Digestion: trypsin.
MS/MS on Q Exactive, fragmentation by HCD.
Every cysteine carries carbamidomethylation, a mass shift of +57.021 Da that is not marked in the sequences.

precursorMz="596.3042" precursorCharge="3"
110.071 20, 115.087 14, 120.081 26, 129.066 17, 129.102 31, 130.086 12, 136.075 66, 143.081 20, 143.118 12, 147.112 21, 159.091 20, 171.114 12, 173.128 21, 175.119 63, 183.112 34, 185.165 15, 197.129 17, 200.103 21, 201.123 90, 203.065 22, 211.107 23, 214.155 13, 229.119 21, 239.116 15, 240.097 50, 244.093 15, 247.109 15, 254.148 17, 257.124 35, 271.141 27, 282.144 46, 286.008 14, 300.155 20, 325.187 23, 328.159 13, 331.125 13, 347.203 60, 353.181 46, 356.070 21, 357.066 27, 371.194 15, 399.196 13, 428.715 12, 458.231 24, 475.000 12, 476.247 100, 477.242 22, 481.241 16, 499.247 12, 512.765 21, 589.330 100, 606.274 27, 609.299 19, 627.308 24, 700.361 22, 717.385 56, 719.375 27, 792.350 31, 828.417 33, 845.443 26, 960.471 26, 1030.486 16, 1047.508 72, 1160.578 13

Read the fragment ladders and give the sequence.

The precursor is at m/z 596.3042, its charge is 3+, and its neutral mass is 1785.891 Da.

Reading the y ions from the C-terminus, with water plus a proton (19.018) as the start:
y1 175.119: +156.101 = R
y3 347.203: +172.084 = tentatively A + T, order unknown
y4 476.247: +129.044 = E
y5 589.330: +113.083 = L/I
y6 717.385: +128.055 = Q
y7 845.443: +128.058 = Q
y8 960.471: +115.028 = D
y9 1047.508: +87.037 = S
y10 1160.578: +113.070 = L/I
MH+ exceeds the last y ion by 626.32, corresponding to an unread stretch

b ladder as read from the N-terminus, with a proton (1.007) as the base:
b2 229.119: +228.112 = tentatively D + L/I, or E + V, or M + P, order unknown
b3 300.155: +71.036 = A
b4 371.194: +71.039 = A
b5 499.247: +128.053 = Q
b6 627.308: +128.061 = Q

Together the steps give [228.112 Da]AAQQLSDQQLE[172.084 Da]R, with each open stretch written as its mass. Mass does not tell L from I, so L stands for either.

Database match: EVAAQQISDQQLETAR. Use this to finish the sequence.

228.112 Da is EV, whose residues add up to 228.111.
172.084 Da is TA, whose residues add up to 172.085.
The peptide's calculated mass is 1785.886 Da.

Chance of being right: 99%
Interpreted peaks: y1 175.119, y3 347.203, y4 476.247, y5 589.330, y6 717.385, y7 845.443, y8 960.471, y9 1047.508, y10 1160.578, b2 229.119, b3 300.155, b4 371.194, b5 499.247, b6 627.308, y4-18 458.231, y6-17 700.361, y7-17 828.417, y9-17 1030.486, b2-18 211.107, b3-18 282.144, b4-18 353.181, b5-18 481.241, b6-18 609.299, a2 201.123, internal AA-28 115.087, internal AA 143.081, internal VA-28 143.118, internal VA 171.114, internal AQ 200.103, internal SD 203.065, internal DQ 244.093, internal QQ 257.124, internal AAQ 271.141, internal AQQ 328.159, internal SDQ 331.125, internal AAQQ 399.196